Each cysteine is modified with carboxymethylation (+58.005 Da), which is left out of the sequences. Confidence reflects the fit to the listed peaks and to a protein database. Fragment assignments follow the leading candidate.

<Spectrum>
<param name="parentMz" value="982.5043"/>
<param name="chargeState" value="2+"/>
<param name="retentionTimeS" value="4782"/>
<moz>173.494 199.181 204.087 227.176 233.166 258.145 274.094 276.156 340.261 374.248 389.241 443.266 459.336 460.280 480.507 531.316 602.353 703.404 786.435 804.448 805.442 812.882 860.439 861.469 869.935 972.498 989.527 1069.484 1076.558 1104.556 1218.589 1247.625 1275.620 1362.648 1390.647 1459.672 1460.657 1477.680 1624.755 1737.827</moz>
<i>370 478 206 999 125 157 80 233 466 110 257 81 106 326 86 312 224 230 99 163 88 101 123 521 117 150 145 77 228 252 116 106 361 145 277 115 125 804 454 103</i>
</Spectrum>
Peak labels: 276.156 is y2 +EK, 389.241 is y3 +I, 460.280 is y4 +A, 531.316 is y5 +A, 602.353 is y6 +A, 703.404 is y7 +T, 804.448 is y8 +T, 861.469 is y9 +G, 989.527 is y10 +Q, 1104.556 is y11 +S[Formyl], 1218.589 is y12 +N, 1275.620 is y13 +G, 1390.647 is y14 +D, 1477.680 is y15 +S, 1624.755 is y16 +F, 812.882 is y16++, 1737.827 is y17 +L, 227.176 is b2 +LL, 340.261 is b3 +L, 1362.648 is b13, 258.145 is y2-H2O, 786.435 is y8-H2O, 972.498 is y10-NH3, 1459.672 is y15-H2O, 1460.657 is y15-NH3, 199.181 is a2, 374.248 is int LLF
Candidate peptides:
1. LLLFSDGNS[Formyl]QGTTAAAIEK - 85%
2. anything else - 15%
Mods: formylation on S9
Monoisotopic mass: 1962.9898 Da
Matched intensity: 81%
Neutral mass: 1962.994 Da
Residues the ladder does not order: E18-K19

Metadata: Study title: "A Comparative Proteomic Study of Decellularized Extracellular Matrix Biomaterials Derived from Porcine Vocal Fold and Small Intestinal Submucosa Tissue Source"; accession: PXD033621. Species: Sus scrofa. Experimental condition: material: vocal fold; treatment: decellularized. Proteolysis: trypsin. The instrument in this experiment was Orbitrap Fusion.